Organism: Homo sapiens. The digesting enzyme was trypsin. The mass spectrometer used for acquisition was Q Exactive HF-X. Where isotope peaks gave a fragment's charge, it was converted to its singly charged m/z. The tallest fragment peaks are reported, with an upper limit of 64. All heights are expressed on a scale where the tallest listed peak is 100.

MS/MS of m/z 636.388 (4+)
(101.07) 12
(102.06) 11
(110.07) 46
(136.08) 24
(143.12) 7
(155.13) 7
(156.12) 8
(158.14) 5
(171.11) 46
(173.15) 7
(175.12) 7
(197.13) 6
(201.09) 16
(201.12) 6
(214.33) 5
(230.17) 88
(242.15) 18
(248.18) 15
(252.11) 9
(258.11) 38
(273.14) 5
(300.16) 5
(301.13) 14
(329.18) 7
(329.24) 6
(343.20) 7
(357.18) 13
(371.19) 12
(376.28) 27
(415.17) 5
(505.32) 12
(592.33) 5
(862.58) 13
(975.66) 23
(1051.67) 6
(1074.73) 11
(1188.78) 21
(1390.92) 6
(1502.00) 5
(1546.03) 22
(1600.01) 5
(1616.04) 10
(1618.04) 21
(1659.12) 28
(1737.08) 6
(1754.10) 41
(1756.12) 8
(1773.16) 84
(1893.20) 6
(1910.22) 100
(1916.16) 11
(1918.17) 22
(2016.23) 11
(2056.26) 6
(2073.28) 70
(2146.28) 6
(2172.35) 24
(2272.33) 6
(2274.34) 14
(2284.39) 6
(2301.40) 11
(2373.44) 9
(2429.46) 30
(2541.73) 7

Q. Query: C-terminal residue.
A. Lysine (K).

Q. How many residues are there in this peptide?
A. The peptide has 16 residues.

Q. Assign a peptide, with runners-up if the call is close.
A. IGAEVYHNLK(tmt)NVIK(tmt)EK(tmt), probability 99%

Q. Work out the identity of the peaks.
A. 1910.22 = y10; 230.17 = intact tag; 1773.16 = y9; 2073.28 = y11; 171.11 = b2; 110.07 = imm(H); 258.11 = internal-GAE; 2429.46 = y15; 1659.12 = y8; 376.28 = y1; 2172.35 = y12; 136.08 = imm(Y); 975.66 = y4; 1546.03 = y7; 1188.78 = y6; 242.15 = b3; 201.09 = internal-AE; 301.13 = internal-YH; 862.58 = y3; 357.18 = internal-GAEV; 371.19 = b4; 505.32 = y2; 102.06 = imm(E); 2301.40 = y13; 1074.73 = y5; 252.11 = internal-HN; 1756.12 = y9-17; 143.12 = a2; 343.20 = a4; 2056.26 = y11-17; 2284.39 = y13-17; 1893.20 = y10-17; 273.14 = internal-YH-28; 415.17 = internal-YHN; 300.16 = internal-AEV

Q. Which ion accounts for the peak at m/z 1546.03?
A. That peak, m/z 1546.03, is y7: the last 7 residues (KNVIKEK), charge 1+.